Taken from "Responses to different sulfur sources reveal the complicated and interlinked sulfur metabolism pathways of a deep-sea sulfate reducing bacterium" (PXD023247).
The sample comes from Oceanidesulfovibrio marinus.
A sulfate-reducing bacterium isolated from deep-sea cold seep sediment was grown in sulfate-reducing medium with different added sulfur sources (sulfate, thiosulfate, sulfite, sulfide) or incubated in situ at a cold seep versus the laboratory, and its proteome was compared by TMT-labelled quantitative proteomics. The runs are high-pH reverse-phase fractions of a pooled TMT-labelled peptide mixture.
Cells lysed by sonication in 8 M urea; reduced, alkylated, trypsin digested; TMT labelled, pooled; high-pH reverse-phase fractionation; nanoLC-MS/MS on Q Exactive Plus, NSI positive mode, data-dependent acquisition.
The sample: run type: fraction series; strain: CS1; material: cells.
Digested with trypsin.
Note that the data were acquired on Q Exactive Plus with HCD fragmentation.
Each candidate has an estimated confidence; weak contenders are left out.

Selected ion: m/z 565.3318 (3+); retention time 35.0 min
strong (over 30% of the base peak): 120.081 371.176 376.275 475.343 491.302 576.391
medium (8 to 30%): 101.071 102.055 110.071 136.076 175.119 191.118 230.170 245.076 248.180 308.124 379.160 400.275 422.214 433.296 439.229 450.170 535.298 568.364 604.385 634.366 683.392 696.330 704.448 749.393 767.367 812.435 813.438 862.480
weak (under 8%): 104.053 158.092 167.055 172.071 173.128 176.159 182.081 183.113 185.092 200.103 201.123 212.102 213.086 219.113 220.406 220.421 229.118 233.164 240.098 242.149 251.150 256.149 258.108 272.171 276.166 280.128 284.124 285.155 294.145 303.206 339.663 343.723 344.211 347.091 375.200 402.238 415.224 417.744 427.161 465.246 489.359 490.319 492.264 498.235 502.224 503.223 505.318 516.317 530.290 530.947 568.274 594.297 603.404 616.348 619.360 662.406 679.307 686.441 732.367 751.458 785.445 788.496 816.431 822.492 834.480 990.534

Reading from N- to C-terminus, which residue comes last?
K = lysine.

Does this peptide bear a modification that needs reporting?
Yes, it has a TMT 6/10/11-plex tag on K13.

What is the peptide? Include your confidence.
NGIHIVDLQQTVK[TMT6plex]
P(correct): 0.99

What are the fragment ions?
[(101.07, "Q immonium"), (110.07, "H immonium"), (172.07, "b2"), (230.17, "whole tag"), (285.16, "b3"), (343.72, "y4-H2O++"), (344.21, "y4-NH3++"), (375.20, "b7++"), (376.28, "y1"), (422.21, "b4"), (465.25, "int. HIVD"), (475.34, "y2"), (535.30, "b5"), (576.39, "y3"), (634.37, "b6"), (686.44, "y4-H2O"), (704.45, "y4"), (732.37, "b7-NH3"), (749.39, "b7"), (834.48, "a8"), (862.48, "b8"), (990.53, "b9")]